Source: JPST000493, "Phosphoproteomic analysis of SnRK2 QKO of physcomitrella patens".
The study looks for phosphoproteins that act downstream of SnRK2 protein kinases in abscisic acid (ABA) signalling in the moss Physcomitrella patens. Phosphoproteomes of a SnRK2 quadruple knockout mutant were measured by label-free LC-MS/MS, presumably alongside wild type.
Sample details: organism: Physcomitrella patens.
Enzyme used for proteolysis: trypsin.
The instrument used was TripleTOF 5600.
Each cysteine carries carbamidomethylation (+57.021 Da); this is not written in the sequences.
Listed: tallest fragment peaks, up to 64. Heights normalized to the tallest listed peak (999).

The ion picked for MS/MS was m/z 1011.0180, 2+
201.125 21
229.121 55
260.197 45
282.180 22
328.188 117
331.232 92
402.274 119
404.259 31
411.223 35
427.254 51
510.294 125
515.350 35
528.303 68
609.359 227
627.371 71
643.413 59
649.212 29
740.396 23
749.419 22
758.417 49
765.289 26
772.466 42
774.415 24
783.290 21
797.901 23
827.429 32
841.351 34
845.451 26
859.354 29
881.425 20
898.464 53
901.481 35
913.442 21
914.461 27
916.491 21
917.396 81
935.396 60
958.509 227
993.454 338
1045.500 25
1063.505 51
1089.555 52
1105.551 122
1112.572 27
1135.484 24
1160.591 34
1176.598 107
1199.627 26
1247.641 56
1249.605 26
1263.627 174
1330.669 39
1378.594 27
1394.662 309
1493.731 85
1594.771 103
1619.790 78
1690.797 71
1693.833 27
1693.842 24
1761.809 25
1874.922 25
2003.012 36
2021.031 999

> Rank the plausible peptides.
DLVVTVMSAM[Oxidation]GEEQIAALK
Estimated probability: 0.99
Other contenders: none

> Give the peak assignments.
2021.031: precursor, 1394.662: y13, 958.509: y9, 609.359: b6-H2O, 1263.627: y12, 510.294: b5-H2O, 1105.551: y10, 402.274: y4, 328.188: b3, 1176.598: y11, 1594.771: y15, 331.232: y3, 1493.731: y14, 1619.790: b15, 1690.797: b16, 627.371: b6, 528.303: b5, 643.413: y6, 229.121: b2, 898.464: b9-H2O, 427.254: b4, 1063.505: b10, 758.417: b7, 260.197: y2, 772.466: y7, 1330.669: y13-CH4SO, 901.481: y8, 515.350: y5, 827.429: b8-H2O, 1199.627: y12-CH4SO, 845.451: b8, 1045.500: b10-H2O, 1874.922: b18, 1761.809: b17, 1693.842: y16, 740.396: b7-H2O, 797.901: y15++, 916.491: b9, 201.125: a2

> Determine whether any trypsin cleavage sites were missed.
Count: 0.